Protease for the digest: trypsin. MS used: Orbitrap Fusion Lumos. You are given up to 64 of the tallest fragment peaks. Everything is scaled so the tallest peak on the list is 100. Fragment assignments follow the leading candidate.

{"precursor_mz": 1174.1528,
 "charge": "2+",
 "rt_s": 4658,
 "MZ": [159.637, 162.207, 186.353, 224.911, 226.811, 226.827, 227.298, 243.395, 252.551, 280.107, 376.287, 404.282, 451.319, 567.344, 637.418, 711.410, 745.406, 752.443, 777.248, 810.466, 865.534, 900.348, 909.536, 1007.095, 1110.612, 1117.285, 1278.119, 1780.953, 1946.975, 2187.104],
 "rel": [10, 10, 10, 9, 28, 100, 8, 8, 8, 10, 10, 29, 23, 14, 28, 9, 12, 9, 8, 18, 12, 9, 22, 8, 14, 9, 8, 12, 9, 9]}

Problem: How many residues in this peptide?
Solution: It contains 17 residues.

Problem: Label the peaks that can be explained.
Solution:
451.32,y1
637.42,y3
752.44,y4
865.53,y5
1780.95,y15
404.28,b1
567.34,b2
810.47,b5
909.54,b6
1110.61,b8
376.29,a1

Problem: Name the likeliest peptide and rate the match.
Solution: (+304.21)-VYSGVVNSGDTVLN(+0.98)SVK(+304.21)
ID confidence: 0.99

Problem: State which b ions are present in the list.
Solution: b1, b2, b5, b6 and b8.